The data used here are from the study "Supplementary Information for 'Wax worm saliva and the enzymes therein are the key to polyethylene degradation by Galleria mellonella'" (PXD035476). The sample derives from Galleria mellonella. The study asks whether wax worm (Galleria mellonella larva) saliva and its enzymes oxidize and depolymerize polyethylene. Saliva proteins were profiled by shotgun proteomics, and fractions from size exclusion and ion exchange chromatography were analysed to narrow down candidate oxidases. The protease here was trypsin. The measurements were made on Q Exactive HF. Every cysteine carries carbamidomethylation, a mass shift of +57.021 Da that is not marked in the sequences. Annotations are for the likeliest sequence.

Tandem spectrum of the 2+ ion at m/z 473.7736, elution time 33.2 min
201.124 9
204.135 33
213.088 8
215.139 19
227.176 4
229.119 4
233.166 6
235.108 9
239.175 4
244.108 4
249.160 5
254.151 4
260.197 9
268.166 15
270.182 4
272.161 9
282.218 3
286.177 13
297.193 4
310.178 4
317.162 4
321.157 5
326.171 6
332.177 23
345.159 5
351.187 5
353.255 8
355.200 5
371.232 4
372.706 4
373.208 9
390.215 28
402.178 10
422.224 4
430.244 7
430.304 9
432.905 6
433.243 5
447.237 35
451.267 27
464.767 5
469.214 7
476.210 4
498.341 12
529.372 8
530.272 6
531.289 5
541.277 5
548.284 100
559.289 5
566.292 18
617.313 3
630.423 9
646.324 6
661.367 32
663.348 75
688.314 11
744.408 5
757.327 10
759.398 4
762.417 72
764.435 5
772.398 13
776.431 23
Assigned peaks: 204.135 y2 +GK, 390.215 y3 +W, 447.237 y4 +G, 548.284 y5 +T, 661.367 y6 +I, 762.417 y7 +T, 286.177 b3 +ALT, 530.272 y5-H2O, 744.408 y7-H2O, 372.706 y7-H2O²⁺, 268.166 b3-H2O, 464.767 precursor-H2O²⁺, 215.139 internal LT, 244.108 internal GW, 254.151 internal ITG-H2O, 272.161 internal ITG, 345.159 internal TGW, 373.208 internal TITG, 402.178 internal TGWG
Possible identities:
1) ALTITGWGK - 0.99
Error: +4.5 ppm
Cleavages seen: 6 of 8
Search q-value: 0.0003
From protein: Serine protease Hayan-like (LOC113520642, A0A6J1X6G2)
Measured neutral mass: 945.533 Da